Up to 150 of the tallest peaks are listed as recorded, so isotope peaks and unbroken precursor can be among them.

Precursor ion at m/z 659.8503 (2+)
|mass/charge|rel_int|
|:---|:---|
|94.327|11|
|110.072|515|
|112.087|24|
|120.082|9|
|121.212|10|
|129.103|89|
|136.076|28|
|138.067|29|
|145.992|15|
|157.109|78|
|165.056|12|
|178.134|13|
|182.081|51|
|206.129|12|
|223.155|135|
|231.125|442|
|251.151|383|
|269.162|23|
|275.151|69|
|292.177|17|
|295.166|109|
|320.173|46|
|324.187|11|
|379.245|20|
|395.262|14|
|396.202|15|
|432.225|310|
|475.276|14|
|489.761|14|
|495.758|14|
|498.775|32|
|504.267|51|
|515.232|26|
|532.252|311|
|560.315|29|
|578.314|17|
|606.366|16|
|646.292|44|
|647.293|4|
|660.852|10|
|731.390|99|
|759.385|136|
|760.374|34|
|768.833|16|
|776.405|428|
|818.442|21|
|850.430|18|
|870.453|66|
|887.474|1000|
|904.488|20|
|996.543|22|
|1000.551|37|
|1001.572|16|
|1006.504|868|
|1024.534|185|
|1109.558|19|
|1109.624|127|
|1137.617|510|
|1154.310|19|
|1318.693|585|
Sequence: RYPDNLKHLY [confident, 99%]
Monoisotopic mass: 1317.6830 Da
Error: +2.3 ppm
Bond coverage: 7 of 9
Source protein: Thyroid transcription factor 1-associated protein 26 (CCDC59, Q9P031)
Organism: Homo sapiens
Residues whose order the peaks leave open: R1-Y2, P3-D4
Peaks accounted for:
110.07  Imm-H
112.09  Imm-R-NH3
136.08  Imm-Y
182.08  y1
223.16  internal HL-CO
251.15  internal HL
292.18  a2
295.17  y2
320.17  b2
379.25  internal LKH
432.23  y3
532.25  b4
560.32  y4
646.29  b5
647.29  b5 isotope
731.39  a6
759.39  b6
870.45  b7-NH3
887.47  b7
996.54  a8
1024.53  b8
1109.62  a9
1137.62  b9
1318.69  p

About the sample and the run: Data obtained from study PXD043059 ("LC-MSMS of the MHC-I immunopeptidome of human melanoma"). Species sampled: Homo sapiens. The study maps the MHC class I immunopeptidome of human melanoma to identify tumor antigens for immunotherapy. HLA class I-bound peptides were immunopurified and sequenced by LC-MS/MS, and the peptides were identified against sample-specific databases built from RNA-sequencing. The deposited runs come from several melanoma samples (cell lines or tumor tissues), each injected once or twice, with no treatment groups. Sample conditions: extract: MHC class I immunoprecipitated peptides. These are peptides measured without any protease digest. The spectra were recorded on orbitrap.